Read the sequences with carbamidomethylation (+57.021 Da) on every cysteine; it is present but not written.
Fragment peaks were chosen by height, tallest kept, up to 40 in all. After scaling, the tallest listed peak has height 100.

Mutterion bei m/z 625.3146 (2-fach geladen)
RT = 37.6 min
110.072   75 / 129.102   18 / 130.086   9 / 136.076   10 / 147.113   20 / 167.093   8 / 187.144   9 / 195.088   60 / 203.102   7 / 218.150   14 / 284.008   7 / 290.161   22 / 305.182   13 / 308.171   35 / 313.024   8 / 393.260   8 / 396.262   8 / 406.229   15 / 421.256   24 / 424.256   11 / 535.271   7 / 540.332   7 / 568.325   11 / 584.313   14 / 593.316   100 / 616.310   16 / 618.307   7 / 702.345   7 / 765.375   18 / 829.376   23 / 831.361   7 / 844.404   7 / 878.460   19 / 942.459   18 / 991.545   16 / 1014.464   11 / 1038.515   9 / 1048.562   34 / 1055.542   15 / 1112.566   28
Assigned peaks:
593.316	precursor-CH4SO++
110.072	H immonium
195.088	b2
308.171	b3
1048.562	y10-CH4SO
1112.566	y10
421.256	b4
829.376	y7
290.161	b3-H2O
147.113	y1
878.460	y8-CH4SO
765.375	y7-CH4SO
942.459	y8
129.102	y1-H2O
991.545	y9-CH4SO
616.310	precursor-H2O++
1055.542	y9
406.229	y4
218.150	y2
305.182	y3
568.325	b5
1014.464	b9-H2O
1038.515	y9-NH3
130.086	y1-NH3
393.260	a4
167.093	a2
535.271	y5
844.404	b7
540.332	a5
618.307	y6-CH4SO
Matches:
  HGLIFM[+15.9949]ETSAK: 0.99
PTMs: oxidation on M6 | Chemical formula: C55H88N14O17S | Share of listed intensity explained: 88% | Cleavages seen: 10 of 10 | Precursor neutral mass: 1248.615 Da | Residues the ladder does not order: none

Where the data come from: The sample comes from Homo sapiens. MS2 fragmentation method: HCD.